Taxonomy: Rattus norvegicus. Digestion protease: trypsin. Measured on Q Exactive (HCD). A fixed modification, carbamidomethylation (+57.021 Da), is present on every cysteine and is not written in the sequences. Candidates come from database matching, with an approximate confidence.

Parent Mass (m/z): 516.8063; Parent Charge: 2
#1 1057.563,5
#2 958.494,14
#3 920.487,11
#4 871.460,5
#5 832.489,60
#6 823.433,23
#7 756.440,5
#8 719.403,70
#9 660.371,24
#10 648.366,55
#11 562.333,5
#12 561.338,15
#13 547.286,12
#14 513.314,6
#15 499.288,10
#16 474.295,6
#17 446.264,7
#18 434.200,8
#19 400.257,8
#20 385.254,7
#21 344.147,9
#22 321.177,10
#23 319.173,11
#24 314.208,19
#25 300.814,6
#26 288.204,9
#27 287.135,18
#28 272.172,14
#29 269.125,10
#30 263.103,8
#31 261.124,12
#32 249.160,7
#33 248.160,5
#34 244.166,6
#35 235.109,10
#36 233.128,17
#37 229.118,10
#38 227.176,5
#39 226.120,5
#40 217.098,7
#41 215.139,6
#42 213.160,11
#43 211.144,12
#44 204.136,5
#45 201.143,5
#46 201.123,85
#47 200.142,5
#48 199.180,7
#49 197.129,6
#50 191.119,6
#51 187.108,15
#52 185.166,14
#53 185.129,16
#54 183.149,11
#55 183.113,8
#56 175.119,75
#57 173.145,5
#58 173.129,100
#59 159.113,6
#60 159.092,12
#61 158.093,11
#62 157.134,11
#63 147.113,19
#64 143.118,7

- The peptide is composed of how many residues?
  The peptide is 10 residues long.

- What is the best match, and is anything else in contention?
  SLLASSLSVR (very strong)

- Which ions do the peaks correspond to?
  int. LA-CO 157.134 | y1-NH3 158.093 | int. SV-CO 159.113 | a2 173.129 | y1 175.119 | b2-H2O 183.113 | int. LA 185.129 | int. SV 187.108 | int. LL-CO 199.180 | b2 201.123 | int. LL 227.176 | b3 314.208 | y4 474.295 | y5 561.338 | y6 648.366 | y7 719.403 | y8 832.489

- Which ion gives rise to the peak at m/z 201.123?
  The signal at m/z 201.123 corresponds to b2, namely the first 2 residues (SL), charge 1+.

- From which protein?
  Ethylmalonyl-CoA decarboxylase (Echdc1, Q6AYG5), residues 4 to 13.

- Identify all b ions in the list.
  b2 and b3.